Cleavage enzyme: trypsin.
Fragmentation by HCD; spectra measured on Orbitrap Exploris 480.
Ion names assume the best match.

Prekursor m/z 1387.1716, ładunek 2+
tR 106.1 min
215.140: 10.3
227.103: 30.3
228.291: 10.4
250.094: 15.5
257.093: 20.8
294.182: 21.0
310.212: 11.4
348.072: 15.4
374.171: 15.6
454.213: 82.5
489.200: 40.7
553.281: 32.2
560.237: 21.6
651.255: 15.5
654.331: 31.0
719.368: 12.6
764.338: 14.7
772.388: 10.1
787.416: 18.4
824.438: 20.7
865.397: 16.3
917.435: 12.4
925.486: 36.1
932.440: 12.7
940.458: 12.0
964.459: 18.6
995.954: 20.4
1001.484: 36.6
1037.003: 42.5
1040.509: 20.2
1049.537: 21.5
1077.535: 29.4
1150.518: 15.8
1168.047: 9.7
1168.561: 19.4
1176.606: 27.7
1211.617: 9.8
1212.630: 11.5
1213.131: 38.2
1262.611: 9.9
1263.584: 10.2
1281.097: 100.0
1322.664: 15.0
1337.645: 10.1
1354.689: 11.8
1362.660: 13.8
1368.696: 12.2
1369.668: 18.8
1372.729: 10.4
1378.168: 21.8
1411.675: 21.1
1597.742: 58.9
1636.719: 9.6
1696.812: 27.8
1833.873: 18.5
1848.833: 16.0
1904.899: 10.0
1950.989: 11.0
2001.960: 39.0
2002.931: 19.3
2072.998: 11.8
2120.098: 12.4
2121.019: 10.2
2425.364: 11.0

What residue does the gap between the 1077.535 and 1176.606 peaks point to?
Measured gap 99.071 versus residue mass 99.068: a match to valine (V).

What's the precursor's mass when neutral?
Take the m/z, subtract 1.00728, multiply what remains by 2, and you get 2772.329 Da.

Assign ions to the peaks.
215.140: LT internal | 227.103: PE internal | 294.182: y2 | 310.212: b3 | 374.171: PEF internal | 454.213: y3 | 489.200: PEFD internal | 553.281: y4 | 560.237: PEFDA internal | 654.331: y5 | 772.388: b7 | 824.438: y7 | 917.435: y16++ | 925.486: y8 | 1001.484: y18++ | 1037.003: y19++ | 1040.509: y9 | 1077.535: b10 | 1168.047: y21++ | 1168.561: y10 | 1176.606: b11 | 1281.097: y23++ | 1337.645: y24++ | 1362.660: b13 | 1378.168: prec-H2O++ | 1411.675: y12 | 1597.742: y14 | 1696.812: y15 | 1833.873: y16 | 1904.899: y17 | 2001.960: y18 | 2072.998: y19

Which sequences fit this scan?
VLPEFDAPAHVGEGWQDTGLTVC(cam)FK
How sure: 0.99
Runners-up: nothing close

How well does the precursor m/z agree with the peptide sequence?
Using the theoretical m/z of 1387.1682, one obtains an error of +2.5 ppm.

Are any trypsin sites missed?
None.

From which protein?
Chitooligosaccharidolytic beta-N-acetylglucosaminidase (P49010), residues 296 to 320; the same sequence is also encoded elsewhere (other genes: 1).